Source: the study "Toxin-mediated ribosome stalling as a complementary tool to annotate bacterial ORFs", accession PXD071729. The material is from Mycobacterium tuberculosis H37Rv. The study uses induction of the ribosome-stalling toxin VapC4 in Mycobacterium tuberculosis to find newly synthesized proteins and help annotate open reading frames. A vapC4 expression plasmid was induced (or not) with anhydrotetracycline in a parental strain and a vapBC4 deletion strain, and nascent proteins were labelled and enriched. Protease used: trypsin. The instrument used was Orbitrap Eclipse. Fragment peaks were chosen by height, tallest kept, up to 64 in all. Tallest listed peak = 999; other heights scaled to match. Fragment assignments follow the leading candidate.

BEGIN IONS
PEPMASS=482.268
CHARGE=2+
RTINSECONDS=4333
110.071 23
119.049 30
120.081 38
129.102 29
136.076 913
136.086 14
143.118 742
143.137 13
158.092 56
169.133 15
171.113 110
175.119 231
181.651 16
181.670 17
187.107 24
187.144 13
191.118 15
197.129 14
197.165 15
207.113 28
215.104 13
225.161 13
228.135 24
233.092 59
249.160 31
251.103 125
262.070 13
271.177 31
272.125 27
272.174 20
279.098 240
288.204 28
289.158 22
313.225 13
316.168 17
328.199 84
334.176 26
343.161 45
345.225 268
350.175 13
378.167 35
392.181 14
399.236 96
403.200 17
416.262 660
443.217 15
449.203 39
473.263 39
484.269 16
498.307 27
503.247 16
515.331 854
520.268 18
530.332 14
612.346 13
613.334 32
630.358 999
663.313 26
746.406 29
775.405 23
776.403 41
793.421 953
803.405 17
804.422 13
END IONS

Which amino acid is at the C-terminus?
R (arginine).

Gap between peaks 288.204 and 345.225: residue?
Difference 57.021, in line with glycine (G) (residue mass 57.021).

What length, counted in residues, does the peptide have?
9 amino acid residues.

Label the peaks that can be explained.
{"175.119": "y1 +R", "288.204": "y2 +L", "345.225": "y3 +G", "416.262": "y4 +A", "515.331": "y5 +V", "630.358": "y6 +D", "793.421": "y7 +Y", "171.113": "b2 +GL", "334.176": "b3 +Y", "449.203": "b4 +D", "158.092": "y1-17", "271.177": "y2-17", "328.199": "y3-17", "399.236": "y4-17", "498.307": "y5-17", "612.346": "y6-18", "613.334": "y6-17", "775.405": "y7-18", "316.168": "b3-18", "143.118": "a2", "473.263": "precursor-18(2+)", "187.107": "int DV-28", "215.104": "int DV", "228.135": "int VAG", "251.103": "int YD-28", "279.098": "int YD", "343.161": "int DVAG", "378.167": "int YDV", "392.181": "int LYD", "136.076": "imm. Y"}

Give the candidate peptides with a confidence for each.
* GLYDVAGLR [confident, 99%]